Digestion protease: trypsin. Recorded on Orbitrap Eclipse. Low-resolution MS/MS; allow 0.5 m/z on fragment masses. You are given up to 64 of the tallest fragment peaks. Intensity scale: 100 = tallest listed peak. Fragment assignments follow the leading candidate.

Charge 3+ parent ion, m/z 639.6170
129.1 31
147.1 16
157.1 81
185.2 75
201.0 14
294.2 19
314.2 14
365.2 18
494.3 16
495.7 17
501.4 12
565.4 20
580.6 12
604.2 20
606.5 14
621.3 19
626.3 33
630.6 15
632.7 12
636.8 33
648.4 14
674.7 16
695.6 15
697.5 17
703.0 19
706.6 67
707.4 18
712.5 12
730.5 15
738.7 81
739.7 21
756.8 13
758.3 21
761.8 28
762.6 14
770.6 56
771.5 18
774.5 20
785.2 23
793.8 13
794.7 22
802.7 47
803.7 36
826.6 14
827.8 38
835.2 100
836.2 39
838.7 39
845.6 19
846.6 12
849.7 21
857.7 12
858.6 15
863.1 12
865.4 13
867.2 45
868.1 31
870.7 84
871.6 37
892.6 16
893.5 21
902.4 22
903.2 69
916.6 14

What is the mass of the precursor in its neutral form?
With 1.00728 as the proton mass, (m/z − 1.00728) × 3 = 1915.829 Da.

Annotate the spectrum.
y1 = 147.1, y2 = 294.2, y3 = 365.2, y4 = 494.3, y5 = 565.4, y11^2+ = 703.0, y12^2+ = 738.7, y13^2+ = 802.7, y14^2+ = 867.2, y15^2+ = 902.4, b2 = 185.2, b3 = 314.2, y1-H2O = 129.1, a2 = 157.1, b12^2+ or y6 = 712.5

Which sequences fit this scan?
LAEQAERYDEM[Oxidation]AEAM[Oxidation]K (prob. 0.99)

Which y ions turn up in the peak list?
y1, y2, y3, y4, y5, y11, y12, y13, y14 and y15.

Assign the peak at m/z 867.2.
The ion at m/z 867.2 is y14^2+, corresponding to the last 14 residues (EQAERYDEMAEAMK), charge 2+.

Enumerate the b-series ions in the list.
b2 and b3.

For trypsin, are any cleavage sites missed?
The number of missed sites is 1: after R7.